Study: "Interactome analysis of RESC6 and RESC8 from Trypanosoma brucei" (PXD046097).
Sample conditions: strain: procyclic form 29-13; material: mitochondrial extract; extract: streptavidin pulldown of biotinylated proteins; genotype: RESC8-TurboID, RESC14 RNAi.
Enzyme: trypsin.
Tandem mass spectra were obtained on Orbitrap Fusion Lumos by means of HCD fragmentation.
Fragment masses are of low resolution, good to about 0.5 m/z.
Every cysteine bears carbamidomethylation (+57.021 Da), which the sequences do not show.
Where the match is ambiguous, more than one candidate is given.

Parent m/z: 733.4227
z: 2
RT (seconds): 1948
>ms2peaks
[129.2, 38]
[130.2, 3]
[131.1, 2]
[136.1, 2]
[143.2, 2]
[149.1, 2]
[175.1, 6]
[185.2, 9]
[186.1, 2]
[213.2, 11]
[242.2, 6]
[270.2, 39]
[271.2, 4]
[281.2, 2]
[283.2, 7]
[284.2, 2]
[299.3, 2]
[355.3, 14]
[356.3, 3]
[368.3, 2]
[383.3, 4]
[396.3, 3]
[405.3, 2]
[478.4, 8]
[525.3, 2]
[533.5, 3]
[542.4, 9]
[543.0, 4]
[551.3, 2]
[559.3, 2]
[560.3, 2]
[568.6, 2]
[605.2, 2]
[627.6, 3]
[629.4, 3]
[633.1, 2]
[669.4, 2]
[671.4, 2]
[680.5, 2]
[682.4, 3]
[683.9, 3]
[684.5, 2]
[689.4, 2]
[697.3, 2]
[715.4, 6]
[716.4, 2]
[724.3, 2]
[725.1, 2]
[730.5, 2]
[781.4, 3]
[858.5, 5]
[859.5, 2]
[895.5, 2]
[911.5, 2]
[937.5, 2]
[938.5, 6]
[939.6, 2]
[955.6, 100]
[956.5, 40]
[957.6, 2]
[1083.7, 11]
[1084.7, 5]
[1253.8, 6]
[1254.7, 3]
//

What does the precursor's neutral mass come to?
A neutral mass of 1464.831 Da follows from (m/z − 1.00728) × 2.

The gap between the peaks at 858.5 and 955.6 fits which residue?
Here the gap is 97.1, a match for proline (P) with its residue mass of 97.1.

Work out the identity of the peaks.
  955.6 y9
  956.5 y9 iso1
  270.2 b3
  355.3 a4
  1083.7 y10
  213.2 b2
  185.2 a2
  542.4 y4
  478.4 y9(2+)
  1253.8 y12
  175.1 y1
  938.5 y9-NH3
  242.2 a3
  1084.7 y10 iso1
  858.5 y8
  383.3 b4
  627.6 y12(2+)
  1254.7 y12 iso1
  683.9 y13(2+)
  730.5 y6
  937.5 y9-H2O
  859.5 y8 iso1
  939.6 y9-NH3 iso1
  405.3 y3

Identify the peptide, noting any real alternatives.
VLGLKPGASTHMVR
Confidence: firm, 99%

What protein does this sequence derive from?
Chaperone protein DNAJ, putative (Tb07.15M23.340, Q57Y63), residues 81 to 94.

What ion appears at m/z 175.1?
The identity of the m/z 175.1 peak is y1: the last residue (R), charge 1+.